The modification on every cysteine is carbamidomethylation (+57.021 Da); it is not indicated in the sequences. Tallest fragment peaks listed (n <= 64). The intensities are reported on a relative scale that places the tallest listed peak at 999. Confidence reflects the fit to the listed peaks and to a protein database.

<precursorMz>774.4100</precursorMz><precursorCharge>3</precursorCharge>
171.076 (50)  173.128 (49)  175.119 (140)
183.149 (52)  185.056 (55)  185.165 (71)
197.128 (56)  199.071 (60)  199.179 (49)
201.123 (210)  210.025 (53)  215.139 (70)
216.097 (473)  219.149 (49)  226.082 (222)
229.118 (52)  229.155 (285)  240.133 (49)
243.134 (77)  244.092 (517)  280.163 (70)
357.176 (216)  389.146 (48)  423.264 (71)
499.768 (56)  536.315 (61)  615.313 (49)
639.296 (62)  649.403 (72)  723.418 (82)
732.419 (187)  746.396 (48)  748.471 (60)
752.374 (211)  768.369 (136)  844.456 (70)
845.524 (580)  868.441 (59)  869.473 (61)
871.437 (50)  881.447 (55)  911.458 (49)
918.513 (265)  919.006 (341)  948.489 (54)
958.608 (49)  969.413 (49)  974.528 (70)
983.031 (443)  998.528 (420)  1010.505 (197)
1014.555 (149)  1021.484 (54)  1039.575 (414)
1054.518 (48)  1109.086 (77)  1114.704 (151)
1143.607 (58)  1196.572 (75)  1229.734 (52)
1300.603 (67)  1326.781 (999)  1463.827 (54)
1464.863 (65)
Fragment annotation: 175.119 is y1 +R, 536.315 is y4 +TFL, 649.403 is y5 +L, 748.471 is y6 +V, 845.524 is y7 +P, 423.264 is y7++, 958.608 is y8 +I, 1114.704 is y10 +GV, 1229.734 is y11 +D, 1326.781 is y12 +P, 1463.827 is y13 +H, 732.419 is y13++, 918.513 is y16++ +VCI, 983.031 is y17++ +E, 1039.575 is y18++ +L, 244.092 is b2 +NE, 357.176 is b3 +L, 723.418 is y13-H2O++, 974.528 is y17-NH3++, 226.082 is b2-H2O, 216.097 is a2, 197.128 is int. PV, 201.123 is int. EV-CO, 215.139 is int. LT, 229.118 is int. EV, 243.134 is int. EL, 389.146 is int. EVC, 919.006 is y16++ isotope
Suggested sequence: NELEVCIHPDGVIPVLTFLR, probability 0.90
Elemental formula: C105H169N27O30S
Calculated monoisotopic mass: 2320.2249 Da
Cleavages seen: 13 of 19
Neutral mass: 2320.208 Da
Order taken from the database: N1-E2, V5-I7, G11-V12, T17-L19

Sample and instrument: Origin (species): Homo sapiens. Experimental condition: material: lung tissue; clinical group: lung adenocarcinoma tumor; method: nanoLC-MS/MS, Q Exactive Plus, data-dependent, label-free. How were the ions fragmented? By HCD.